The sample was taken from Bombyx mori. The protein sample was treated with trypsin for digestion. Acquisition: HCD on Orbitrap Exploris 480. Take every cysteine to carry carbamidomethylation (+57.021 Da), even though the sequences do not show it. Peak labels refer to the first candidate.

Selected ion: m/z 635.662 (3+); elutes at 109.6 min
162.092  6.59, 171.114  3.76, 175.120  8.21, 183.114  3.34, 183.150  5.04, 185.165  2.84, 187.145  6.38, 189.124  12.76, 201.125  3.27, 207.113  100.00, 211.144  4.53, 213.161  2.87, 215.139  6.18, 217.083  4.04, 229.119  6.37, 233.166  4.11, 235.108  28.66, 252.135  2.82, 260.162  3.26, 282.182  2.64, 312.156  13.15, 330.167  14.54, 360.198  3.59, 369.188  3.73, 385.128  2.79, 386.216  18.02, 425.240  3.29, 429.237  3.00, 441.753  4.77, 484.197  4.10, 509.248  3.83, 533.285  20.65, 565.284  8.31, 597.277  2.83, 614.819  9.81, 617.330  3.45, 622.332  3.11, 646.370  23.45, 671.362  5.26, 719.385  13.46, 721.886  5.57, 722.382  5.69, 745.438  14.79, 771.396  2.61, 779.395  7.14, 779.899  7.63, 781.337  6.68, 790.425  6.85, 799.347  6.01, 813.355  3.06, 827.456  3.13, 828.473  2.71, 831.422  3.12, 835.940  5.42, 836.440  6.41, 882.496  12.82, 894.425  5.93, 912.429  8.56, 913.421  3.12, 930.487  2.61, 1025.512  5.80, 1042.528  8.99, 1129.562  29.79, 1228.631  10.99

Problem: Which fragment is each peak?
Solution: y1 at 175.12, y3 at 386.22, y4 at 533.29, y5 at 646.37, y6 at 745.44, y7 at 882.50, y7++ at 441.75, y8 at 1042.53, y9 at 1129.56, y9++ at 565.28, y10 at 1228.63, y10++ at 614.82, y11++ at 671.36, y12++ at 721.89, y13++ at 779.40, y14++ at 835.94, b2 at 235.11, y3-NH3 at 369.19, y8-NH3 at 1025.51, a2 at 207.11, LV-CO internal at 185.17, TL-CO internal at 187.15, LD-CO internal at 201.13, LV internal at 213.16, TL internal at 215.14, DT internal at 217.08, LD internal at 229.12, LDT-H2O internal at 312.16, LDT internal at 330.17, SCH internal at 385.13, DTLV internal at 429.24, VSCH internal at 484.20, y12++ isotope at 722.38, y13++ isotope at 779.90, y14++ isotope at 836.44

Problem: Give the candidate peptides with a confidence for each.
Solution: SFLDTLVSCHVIFPNR
Reliability: 99%

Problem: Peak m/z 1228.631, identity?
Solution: Peak m/z 1228.631 -> y10: the last 10 residues (VSCHVIFPNR), charge 1+.

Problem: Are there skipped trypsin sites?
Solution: Count: 0.

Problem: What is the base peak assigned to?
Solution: m/z: 207.113 | Ion: a2 | Description: the first 2 residues (SF), charge 1+, minus CO